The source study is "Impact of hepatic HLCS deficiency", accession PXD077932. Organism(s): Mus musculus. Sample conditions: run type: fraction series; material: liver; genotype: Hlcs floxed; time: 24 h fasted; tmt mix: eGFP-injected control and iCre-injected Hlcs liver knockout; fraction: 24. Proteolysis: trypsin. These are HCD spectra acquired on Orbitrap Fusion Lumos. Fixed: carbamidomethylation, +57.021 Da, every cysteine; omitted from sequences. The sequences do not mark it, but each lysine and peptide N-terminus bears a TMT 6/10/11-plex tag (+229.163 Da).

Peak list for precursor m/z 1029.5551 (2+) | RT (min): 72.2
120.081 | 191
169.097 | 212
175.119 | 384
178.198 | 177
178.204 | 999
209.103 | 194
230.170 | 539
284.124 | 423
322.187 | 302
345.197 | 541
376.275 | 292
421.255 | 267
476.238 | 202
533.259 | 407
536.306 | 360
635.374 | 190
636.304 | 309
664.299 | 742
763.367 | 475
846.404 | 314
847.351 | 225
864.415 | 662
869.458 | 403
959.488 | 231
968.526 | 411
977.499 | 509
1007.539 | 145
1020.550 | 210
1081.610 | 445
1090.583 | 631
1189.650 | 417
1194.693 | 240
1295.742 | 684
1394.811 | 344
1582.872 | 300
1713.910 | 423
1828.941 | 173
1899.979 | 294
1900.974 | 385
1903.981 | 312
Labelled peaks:
175.12	y1 +R
869.46	y8
968.53	y9 +V
1081.61	y10 +L
1194.69	y11 +I
1295.74	y12 +T
1394.81	y13 +V
1582.87	y15 +GM
1713.91	y16 +M
345.20	b1 +D
476.24	b2 +M
533.26	b3 +G
664.30	b4 +M
763.37	b5 +V
864.42	b6 +T
977.50	b7 +I
1090.58	b8 +L
1189.65	b9 +V
846.40	b6-H2O
959.49	b7-H2O
636.30	a4
1020.55	prec-H2O 2+
230.17	whole tag
Suggested sequence: DMGMVTILVHNTASALR
Est. probability: 99%
Close rivals: none
Modified residues: only the fixed ones; Theoretical neutral mass: 2057.0965 Da; Precursor mass error: -0.4 ppm; Bond coverage: 10 of 16; From protein: Bifunctional epoxide hydrolase 2 (Ephx2, P34914); Location: 195-211; Observed mass: 2057.096 Da